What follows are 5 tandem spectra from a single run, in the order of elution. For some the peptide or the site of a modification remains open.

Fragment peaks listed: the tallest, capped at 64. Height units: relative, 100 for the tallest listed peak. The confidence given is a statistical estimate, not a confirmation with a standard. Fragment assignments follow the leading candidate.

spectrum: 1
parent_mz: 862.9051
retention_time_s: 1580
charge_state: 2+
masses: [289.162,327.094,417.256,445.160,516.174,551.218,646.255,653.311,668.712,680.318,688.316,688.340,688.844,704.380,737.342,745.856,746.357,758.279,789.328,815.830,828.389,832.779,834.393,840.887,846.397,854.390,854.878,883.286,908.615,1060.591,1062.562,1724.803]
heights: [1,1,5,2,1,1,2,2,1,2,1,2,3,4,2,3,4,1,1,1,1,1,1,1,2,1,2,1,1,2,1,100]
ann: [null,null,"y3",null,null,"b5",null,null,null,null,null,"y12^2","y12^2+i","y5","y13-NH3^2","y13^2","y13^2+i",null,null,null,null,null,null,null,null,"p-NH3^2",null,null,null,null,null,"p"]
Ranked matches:
- AYN[Deamidated]NSGGENITWNRK [moderate, 75%]
- another sequence or form [very weak, 25%]

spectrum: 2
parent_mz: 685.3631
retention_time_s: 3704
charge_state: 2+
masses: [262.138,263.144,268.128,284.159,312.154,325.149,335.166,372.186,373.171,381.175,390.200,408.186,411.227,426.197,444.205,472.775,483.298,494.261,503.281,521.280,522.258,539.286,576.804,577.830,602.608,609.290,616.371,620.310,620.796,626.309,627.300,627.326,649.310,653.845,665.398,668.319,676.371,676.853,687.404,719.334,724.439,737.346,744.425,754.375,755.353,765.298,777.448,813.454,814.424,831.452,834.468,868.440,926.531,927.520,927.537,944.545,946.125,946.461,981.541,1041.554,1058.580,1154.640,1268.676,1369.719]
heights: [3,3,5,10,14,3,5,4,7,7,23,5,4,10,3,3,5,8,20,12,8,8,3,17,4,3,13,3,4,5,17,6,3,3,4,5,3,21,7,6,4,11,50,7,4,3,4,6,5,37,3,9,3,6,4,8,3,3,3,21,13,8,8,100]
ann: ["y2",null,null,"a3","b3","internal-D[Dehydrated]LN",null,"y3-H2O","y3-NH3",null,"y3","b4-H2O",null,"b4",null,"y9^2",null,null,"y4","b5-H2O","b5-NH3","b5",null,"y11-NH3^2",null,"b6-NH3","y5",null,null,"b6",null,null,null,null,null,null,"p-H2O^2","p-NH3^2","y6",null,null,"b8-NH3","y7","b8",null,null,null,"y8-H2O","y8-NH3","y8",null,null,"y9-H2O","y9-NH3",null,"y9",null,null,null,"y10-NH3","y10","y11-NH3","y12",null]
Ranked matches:
- TD[Dehydrated]LNLSGALIQDK [weak, 55%]
- T[Dehydrated]DLNLSGALIQDK [very weak, 35%]

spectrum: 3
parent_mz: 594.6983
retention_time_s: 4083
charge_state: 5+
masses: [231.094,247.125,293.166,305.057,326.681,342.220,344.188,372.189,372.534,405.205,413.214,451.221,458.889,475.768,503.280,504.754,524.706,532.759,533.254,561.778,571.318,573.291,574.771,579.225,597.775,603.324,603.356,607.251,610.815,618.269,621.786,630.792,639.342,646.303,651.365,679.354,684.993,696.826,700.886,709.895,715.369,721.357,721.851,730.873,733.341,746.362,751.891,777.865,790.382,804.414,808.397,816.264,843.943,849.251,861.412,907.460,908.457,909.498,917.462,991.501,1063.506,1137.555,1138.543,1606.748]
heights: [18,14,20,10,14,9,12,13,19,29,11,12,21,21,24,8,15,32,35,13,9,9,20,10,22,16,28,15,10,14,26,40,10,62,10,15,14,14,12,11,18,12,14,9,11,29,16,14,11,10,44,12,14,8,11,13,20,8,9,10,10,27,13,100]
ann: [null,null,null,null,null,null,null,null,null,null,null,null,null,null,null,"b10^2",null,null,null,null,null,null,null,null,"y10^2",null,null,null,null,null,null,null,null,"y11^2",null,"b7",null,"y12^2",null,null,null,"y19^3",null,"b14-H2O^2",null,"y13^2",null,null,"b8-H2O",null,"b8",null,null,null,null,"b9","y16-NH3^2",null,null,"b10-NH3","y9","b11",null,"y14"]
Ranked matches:
- SIHNGGIEVTEIIDVTPMPHN[Deamidated]GC[Carbamidomethyl]RPPK [weak, 40%]
- another sequence or form [weak, 60%]

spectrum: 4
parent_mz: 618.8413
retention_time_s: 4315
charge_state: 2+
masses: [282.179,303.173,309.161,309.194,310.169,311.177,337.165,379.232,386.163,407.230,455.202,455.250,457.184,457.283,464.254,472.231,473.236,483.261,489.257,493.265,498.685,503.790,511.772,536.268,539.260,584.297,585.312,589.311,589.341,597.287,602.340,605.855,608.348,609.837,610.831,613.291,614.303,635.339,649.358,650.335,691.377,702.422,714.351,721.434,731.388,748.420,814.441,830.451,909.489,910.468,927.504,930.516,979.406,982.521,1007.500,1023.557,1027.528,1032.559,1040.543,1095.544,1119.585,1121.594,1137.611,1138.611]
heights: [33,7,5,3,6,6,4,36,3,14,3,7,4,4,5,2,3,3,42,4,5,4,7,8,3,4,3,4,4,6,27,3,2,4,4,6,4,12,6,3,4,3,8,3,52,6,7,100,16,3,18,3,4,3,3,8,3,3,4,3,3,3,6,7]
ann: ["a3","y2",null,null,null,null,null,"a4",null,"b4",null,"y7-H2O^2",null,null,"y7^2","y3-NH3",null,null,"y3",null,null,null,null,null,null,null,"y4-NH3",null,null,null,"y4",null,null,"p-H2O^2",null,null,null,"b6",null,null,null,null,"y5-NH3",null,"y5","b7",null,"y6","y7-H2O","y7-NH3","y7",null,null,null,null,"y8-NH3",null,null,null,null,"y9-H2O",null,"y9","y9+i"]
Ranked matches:
- VN[Ammonia-loss]LPVEIWQR [weak, 60%]
- another sequence or form [weak, 40%]

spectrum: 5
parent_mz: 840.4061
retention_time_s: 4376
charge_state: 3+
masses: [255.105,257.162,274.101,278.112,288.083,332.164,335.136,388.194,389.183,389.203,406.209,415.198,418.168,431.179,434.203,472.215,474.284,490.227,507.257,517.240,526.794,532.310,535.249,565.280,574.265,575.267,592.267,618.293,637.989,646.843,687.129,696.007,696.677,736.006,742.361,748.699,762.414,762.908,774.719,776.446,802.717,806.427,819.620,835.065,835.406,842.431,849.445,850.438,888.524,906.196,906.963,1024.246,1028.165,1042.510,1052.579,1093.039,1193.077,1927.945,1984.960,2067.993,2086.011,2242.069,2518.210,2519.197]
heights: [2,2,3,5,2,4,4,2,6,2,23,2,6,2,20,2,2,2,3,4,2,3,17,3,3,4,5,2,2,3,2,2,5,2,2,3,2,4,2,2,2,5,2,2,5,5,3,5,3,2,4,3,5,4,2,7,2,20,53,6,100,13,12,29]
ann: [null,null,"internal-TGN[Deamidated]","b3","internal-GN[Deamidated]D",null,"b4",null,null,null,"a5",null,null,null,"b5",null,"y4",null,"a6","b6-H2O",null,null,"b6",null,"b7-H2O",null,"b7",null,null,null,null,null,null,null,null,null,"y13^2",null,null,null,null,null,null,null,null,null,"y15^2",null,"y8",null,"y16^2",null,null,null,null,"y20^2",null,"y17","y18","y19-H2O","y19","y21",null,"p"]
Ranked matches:
- GGYGVTGN[Deamidated]DSSPDFLYLSTIGNKR [moderate, 75%]
- another sequence or form [very weak, 25%]

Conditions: The biological source of the sample is Flavobacterium johnsoniae. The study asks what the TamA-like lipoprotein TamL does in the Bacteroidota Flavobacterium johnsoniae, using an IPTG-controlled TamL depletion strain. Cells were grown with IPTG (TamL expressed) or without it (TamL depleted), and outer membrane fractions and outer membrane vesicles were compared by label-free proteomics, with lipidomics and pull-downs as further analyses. Recorded for this sample: medium: CYE medium. Proteolysis was carried out with trypsin. The instrument used was timsTOF Pro.